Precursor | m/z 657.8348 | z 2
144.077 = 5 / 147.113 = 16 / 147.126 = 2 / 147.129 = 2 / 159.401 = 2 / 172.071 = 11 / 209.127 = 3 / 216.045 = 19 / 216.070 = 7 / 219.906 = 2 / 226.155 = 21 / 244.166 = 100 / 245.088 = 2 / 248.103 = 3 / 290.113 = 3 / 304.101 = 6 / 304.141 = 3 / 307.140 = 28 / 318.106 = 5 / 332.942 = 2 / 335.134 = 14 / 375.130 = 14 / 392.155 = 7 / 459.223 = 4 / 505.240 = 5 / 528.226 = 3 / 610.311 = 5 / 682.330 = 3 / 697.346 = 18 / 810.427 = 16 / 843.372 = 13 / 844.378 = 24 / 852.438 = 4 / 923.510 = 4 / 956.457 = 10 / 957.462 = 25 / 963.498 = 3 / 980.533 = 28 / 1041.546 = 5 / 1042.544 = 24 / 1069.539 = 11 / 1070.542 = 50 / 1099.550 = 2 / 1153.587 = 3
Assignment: (cam)-NYGLLSC(cam)FRK
Confidence in the match: likely
Alternative assignments: none found
Annotated peaks: {"144.077": "a1", "147.113": "y1", "172.071": "b1", "307.140": "a2", "318.106": "b2-NH3", "335.134": "b2", "375.130": "b3-NH3", "392.155": "b3", "505.240": "b4", "610.311": "y4", "697.346": "y5", "810.427": "y6", "923.510": "y7", "963.498": "y8-NH3", "980.533": "y8"}

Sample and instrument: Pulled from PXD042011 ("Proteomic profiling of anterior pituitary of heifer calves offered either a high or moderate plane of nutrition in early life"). Sample source (organism): Bos taurus. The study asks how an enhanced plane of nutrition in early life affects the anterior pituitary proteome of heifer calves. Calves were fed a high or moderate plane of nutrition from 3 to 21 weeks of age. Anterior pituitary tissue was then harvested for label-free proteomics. Conditions of this sample: material: anterior pituitary; time: 21 weeks of age. The protease here was trypsin. The peptide ions were fragmented by HCD; the mass spectrometer was Q Exactive HF.